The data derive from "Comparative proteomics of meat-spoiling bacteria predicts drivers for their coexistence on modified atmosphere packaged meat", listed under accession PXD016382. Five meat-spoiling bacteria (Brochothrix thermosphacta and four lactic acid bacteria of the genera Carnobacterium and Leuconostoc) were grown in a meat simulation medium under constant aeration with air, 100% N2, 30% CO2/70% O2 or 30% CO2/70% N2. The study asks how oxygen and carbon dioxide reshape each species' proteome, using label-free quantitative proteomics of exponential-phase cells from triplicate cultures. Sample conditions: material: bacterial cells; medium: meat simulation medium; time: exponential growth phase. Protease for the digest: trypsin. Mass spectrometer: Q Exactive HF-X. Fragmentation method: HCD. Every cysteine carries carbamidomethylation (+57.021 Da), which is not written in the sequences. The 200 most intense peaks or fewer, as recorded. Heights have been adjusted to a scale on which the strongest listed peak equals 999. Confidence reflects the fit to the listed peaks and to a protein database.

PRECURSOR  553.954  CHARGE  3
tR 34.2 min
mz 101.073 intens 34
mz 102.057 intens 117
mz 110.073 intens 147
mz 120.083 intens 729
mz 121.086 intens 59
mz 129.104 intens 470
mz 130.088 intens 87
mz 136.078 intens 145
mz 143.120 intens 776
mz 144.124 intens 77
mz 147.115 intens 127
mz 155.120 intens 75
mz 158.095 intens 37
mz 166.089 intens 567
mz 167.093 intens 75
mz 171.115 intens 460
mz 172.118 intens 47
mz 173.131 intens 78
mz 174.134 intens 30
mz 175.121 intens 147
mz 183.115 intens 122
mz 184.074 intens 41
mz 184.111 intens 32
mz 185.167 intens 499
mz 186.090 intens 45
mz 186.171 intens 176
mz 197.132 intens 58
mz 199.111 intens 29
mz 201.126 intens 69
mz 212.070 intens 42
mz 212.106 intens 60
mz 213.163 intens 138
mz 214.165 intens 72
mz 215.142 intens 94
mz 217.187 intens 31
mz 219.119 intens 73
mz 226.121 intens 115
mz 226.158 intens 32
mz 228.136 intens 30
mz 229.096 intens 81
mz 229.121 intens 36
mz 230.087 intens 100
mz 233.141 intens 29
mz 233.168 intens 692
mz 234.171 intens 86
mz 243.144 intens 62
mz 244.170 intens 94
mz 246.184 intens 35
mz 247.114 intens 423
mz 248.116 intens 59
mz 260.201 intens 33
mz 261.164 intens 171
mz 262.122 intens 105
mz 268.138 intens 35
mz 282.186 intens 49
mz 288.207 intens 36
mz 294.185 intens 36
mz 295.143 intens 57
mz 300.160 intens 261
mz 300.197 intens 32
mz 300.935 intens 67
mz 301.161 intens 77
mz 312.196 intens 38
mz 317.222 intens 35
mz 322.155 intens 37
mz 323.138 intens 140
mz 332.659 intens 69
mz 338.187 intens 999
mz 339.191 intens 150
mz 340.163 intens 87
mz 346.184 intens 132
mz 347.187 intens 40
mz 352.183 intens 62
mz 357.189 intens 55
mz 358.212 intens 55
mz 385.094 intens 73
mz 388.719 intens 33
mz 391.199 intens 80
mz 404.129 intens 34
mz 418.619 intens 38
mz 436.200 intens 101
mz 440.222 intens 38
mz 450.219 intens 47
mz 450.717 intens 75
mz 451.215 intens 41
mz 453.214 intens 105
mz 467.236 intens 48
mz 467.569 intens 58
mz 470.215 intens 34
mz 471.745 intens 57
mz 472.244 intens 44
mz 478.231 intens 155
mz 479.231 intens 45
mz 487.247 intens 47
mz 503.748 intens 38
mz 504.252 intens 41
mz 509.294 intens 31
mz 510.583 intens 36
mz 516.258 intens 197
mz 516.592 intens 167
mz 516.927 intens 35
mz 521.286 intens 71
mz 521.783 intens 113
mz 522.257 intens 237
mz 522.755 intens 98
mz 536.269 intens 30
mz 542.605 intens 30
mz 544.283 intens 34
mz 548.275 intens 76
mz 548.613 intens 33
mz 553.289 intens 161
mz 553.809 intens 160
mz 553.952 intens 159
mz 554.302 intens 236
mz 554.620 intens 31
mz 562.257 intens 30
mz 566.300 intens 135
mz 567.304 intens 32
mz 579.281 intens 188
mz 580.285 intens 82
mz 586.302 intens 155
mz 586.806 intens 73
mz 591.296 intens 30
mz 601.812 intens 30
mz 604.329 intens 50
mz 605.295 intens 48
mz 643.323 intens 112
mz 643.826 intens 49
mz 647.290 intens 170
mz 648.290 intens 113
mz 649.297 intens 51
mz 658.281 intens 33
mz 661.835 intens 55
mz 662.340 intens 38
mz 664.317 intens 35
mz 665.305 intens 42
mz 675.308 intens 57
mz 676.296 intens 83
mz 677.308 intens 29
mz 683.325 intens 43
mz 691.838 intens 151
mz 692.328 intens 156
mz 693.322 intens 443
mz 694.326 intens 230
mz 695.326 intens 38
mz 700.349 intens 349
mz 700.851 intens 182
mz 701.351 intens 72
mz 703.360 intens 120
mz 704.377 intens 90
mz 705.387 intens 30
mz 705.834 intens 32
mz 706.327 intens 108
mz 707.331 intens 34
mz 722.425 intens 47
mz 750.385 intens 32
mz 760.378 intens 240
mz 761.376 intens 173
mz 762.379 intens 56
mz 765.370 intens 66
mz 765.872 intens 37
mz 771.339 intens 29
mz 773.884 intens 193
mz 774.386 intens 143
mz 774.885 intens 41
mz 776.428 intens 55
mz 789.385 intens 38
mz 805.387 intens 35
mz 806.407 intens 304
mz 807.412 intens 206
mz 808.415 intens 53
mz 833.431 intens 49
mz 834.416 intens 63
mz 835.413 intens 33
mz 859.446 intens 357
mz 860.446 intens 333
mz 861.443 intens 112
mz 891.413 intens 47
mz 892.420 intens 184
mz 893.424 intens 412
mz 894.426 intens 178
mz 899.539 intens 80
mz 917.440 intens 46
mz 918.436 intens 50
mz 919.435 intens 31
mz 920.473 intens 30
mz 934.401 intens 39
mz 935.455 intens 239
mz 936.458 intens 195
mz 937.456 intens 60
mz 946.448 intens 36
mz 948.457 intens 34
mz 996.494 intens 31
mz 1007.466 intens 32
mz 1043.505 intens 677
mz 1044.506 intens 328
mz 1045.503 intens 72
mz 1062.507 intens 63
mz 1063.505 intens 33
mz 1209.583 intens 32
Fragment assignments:
  175.121 y1
  338.187 y2
  453.214 y3
  566.300 y4
  703.360 y5
  352.183 y5^2
  946.448 y7
  1043.505 y8
  522.257 y8^2
  586.302 y9^2
  643.323 y10^2
  700.349 y11^2
  467.236 y11^3
  773.884 y12^2
  516.258 y12^3
  261.164 b2
  604.329 b10^2
  661.835 b11^2
  158.095 y1-17
  691.838 y11-17^2
  765.370 y12-17^2
  233.168 a2
  548.275 p-17^3
  553.952 p^3
  591.296 int PNEHL
  706.327 int PNEHLD
  102.057 Imm-E
  110.073 Imm-H
  120.083 Imm-F
  136.078 Imm-Y
  121.086 Imm-F M+1
  234.171 a2 M+1
  339.191 y2 M+1
  467.569 y11^3 M+1
  516.592 y12^3 M+1
  516.927 y12^3 M+2
  522.755 y8^2 M+1
  548.613 p-17^3 M+1
  567.304 y4 M+1
  586.806 y9^2 M+1
  643.826 y10^2 M+1
  662.340 b11^2 M+1
  700.851 y11^2 M+1
  701.351 y11^2 M+2
  707.331 int PNEHLD M+1
  765.872 y12-17^2 M+1
  774.386 y12^2 M+1
  774.885 y12^2 M+2
  1044.506 y8 M+1
  1045.503 y8 M+2
Proposed peptides:
* LFNNKPNEHLDYR (prob. 0.99)
PTMs: none
Intensity explained: 35%
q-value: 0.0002
Source protein: Glutathione reductase (gorA, A0AAW9JQB9)
Protein's organism: Carnobacterium maltaromaticum
Observed mass: 1658.840 Da
Likely interfering peptide: VM[Oxidation]VICENPK (2+), giving y1 147.115, y2 244.170, b2 247.114, b3 346.184, y3 358.212, y5 647.290, y6 760.378, y7 859.446